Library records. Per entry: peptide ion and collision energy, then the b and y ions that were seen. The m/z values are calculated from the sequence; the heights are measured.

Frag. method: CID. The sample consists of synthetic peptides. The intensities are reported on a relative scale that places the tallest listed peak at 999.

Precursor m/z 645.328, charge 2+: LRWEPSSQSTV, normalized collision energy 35
219.134 51 [y2]
270.192 104 [b2]
306.166 65 [y3]
385.203 39 [b6(2+)]
434.225 79 [y4]
456.272 82 [b3]
492.749 105 [b8(2+)]
521.257 126 [y5]
536.265 191 [b9(2+)]
585.314 999 [b4]
586.788 961 [b10(2+)]
608.289 13 [y6]
682.367 51 [b5]
705.341 797 [y7]
769.399 88 [b6]
834.384 42 [y8]
856.431 107 [b7]
984.490 323 [b8]
1020.463 63 [y9]
1071.522 175 [b9]
1172.569 41 [b10]
1176.564 4 [y10]

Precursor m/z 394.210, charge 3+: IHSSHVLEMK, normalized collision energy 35
126.079 4 [b2(2+)]
147.113 64 [y1]
204.102 1 [y3(2+)]
213.111 31 [b4(2+)]
251.150 264 [b2]
278.153 476 [y2]
281.640 174 [b5(2+)]
310.178 166 [y5(2+)]
331.174 240 [b6(2+)]
338.182 35 [b3]
378.707 243 [y6(2+)]
387.716 736 [b7(2+)]
407.196 57 [y3]
422.223 43 [y7(2+)]
425.214 8 [b4]
452.238 574 [b8(2+)]
465.739 999 [y8(2+)]
517.758 92 [b9(2+)]
520.280 377 [y4]
534.269 571 [y9(2+)]
562.273 203 [b5]
619.348 219 [y5]
661.342 37 [b6]
756.407 10 [y6]
774.426 11 [b7]
843.439 5 [y7]
903.468 18 [b8]
930.471 3 [y8]

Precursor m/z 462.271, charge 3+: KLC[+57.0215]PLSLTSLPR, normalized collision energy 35
136.589 3 [y2(2+)]
175.119 30 [y1]
193.132 3 [y3(2+)]
236.648 41 [y4(2+)]
242.186 29 [b2]
250.138 4 [b4(2+)]
272.172 366 [y2]
287.171 407 [y5(2+)]
306.681 53 [b5(2+)]
343.713 183 [y6(2+)]
350.197 112 [b6(2+)]
385.256 473 [y3]
387.229 75 [y7(2+)]
402.217 293 [b3]
406.739 270 [b7(2+)]
443.771 281 [y8(2+)]
472.288 999 [y4]
492.298 621 [y9(2+)]
499.270 142 [b4]
500.778 235 [b9(2+)]
557.320 240 [b10(2+)]
572.313 108 [y10(2+)]
573.336 718 [y5]
605.847 15 [b11(2+)]
612.354 151 [b5]
628.855 40 [y11(2+)]
686.420 42 [y6]
699.386 254 [b6]
773.452 47 [y7]
812.470 276 [b7]
913.518 25 [b8]
983.588 3 [y9]
1000.550 3 [b9]
1113.634 1 [b10]